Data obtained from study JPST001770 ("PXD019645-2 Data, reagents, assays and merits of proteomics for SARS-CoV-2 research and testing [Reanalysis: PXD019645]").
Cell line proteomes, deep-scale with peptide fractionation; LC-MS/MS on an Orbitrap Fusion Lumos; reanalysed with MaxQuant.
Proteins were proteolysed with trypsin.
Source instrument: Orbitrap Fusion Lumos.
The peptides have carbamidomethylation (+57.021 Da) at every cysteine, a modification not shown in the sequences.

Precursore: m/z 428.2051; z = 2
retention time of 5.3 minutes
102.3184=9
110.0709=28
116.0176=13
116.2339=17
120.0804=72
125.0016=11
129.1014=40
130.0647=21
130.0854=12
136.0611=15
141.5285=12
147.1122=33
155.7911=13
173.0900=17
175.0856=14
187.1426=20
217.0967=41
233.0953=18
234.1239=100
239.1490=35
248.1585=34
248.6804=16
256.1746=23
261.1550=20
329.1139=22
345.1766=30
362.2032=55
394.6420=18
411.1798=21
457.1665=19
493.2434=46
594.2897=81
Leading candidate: NFTMNTK
ID confidence: secure
Calculated mass: 854.3956 Da
Mass error: +0.0 ppm
Explained intensity: 56%
Bonds covered: 5 of 6
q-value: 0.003
Measured neutral mass: 854.396 Da
Peak labels: 120.0804 (Imm-F); 129.1014 (y1-H2O); 130.0854 (y1-NH3); 147.1122 (y1); 233.0953 (int(TM)); 234.1239 (a2); 248.1585 (y2); 345.1766 (y3-NH3); 362.2032 (y3); 493.2434 (y4); 594.2897 (y5)